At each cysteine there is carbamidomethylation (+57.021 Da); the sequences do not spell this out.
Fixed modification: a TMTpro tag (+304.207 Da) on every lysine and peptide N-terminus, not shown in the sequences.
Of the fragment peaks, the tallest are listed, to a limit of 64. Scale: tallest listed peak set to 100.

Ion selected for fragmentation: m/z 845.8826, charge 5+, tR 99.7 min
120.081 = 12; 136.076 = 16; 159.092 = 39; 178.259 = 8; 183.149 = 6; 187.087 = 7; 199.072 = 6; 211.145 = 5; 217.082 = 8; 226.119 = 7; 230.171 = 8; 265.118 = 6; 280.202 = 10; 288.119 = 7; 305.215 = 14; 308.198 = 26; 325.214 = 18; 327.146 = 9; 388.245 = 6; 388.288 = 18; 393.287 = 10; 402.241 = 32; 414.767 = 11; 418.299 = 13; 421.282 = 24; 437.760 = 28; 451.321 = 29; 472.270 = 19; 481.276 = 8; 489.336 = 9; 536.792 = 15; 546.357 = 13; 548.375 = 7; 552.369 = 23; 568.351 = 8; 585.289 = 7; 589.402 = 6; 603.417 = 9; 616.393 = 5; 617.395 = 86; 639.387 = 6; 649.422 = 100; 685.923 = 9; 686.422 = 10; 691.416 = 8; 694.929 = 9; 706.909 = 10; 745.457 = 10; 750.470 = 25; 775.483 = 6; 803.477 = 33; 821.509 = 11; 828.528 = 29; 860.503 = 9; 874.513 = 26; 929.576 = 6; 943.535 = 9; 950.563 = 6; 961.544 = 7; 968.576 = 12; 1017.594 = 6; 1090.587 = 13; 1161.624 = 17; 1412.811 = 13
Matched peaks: 120.081 imm. F, 136.076 imm. Y, 159.092 imm. W, 183.149 int. PI-28, 199.072 int. SE-18, 211.145 int. PI, 217.082 int. SE, 226.119 int. PQ, 265.118 int. YT, 288.119 int. ASE, 305.215 tag ion, 308.198 int. PPI, 325.214 y3^2+, 418.299 b1, 421.282 int. PPII, 451.321 y1, 489.336 b2, 546.357 b3, 552.369 y2, 568.351 int. PPIIF, 585.289 int. PVSTEA, 589.402 a4, 603.417 int. GLK, 617.395 b4, 639.387 int. PPIIFA, 649.422 y3, 685.923 y10-18^2+, 686.422 y10-17^2+, 694.929 y10^2+, 750.470 y4, 775.483 a5, 803.477 b5, 821.509 y5, 828.528 int. PQGLK, 874.513 b6, 943.535 b7-18, 950.563 y6-18, 961.544 b7, 968.576 y6, 1090.587 b8, 1161.624 b9
Call: LAGAWASEAYTPQGLKPVSTEAPPIIFATPTK
Confidence in the match: secure, 99%
Modifications: only the fixed ones; Molecular formula: C178[13C]21H313N39[15N]6O54; Theoretical neutral mass: 4224.3656 Da; Protein match: Cytochrome c oxidase subunit 7A2-like, mitochondrial (Cox7a2l, Q61387); Measured neutral mass: 4224.377 Da; Order taken from the database: Y10-A22, P23-I26

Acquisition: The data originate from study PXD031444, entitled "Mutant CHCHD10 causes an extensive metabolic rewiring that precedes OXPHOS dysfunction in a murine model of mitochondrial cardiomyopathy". Species: Mus musculus. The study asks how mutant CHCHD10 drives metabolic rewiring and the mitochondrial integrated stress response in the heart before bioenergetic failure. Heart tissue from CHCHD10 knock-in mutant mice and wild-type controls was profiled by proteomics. Sample conditions: material: heart. The protein sample was treated with trypsin for digestion. Measured on Orbitrap Fusion Lumos (HCD).